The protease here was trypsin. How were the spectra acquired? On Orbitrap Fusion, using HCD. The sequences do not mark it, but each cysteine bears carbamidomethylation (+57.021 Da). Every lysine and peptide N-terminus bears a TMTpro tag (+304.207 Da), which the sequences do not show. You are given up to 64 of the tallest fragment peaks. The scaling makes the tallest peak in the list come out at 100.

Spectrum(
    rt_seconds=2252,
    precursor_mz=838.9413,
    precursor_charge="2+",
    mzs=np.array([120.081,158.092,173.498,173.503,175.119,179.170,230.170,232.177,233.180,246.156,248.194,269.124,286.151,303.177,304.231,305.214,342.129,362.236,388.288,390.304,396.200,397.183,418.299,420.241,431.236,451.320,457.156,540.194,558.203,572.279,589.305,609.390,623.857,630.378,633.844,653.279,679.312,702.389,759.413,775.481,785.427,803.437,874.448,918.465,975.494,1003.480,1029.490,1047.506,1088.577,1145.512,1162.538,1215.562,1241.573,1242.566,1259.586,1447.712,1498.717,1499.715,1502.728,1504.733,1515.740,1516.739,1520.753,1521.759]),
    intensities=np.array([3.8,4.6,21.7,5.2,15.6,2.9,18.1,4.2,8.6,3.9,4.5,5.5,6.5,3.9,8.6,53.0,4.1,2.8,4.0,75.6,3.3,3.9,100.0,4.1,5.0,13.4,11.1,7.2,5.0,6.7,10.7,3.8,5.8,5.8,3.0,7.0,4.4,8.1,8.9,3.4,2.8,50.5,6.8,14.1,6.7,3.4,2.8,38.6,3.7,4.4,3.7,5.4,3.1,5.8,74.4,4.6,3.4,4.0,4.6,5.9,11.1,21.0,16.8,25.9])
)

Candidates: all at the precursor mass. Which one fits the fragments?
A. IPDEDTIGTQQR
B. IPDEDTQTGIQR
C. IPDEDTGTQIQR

A, IPDEDTIGTQQR. Count the b and y ions that match: 15 for A, 13 for B and 13 for C.

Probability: 99%
Identified fragments: 175.119 (y1), 303.177 (y2), 431.236 (y3), 589.305 (y5), 702.389 (y6), 803.437 (y7), 918.465 (y8), 1047.506 (y9), 1162.538 (y10), 1259.586 (y11), 418.299 (b1), 630.378 (b3), 874.448 (b5), 975.494 (b6), 1088.577 (b7), 158.092 (y1-NH3), 286.151 (y2-NH3), 572.279 (y5-NH3), 785.427 (y7-H2O), 1029.490 (y9-H2O), 1145.512 (y10-NH3), 1241.573 (y11-H2O), 1242.566 (y11-NH3), 390.304 (a1), 342.129 (internal-PDE), 457.156 (internal-PDED), 558.203 (internal-PDEDT), 305.214 (tag ion)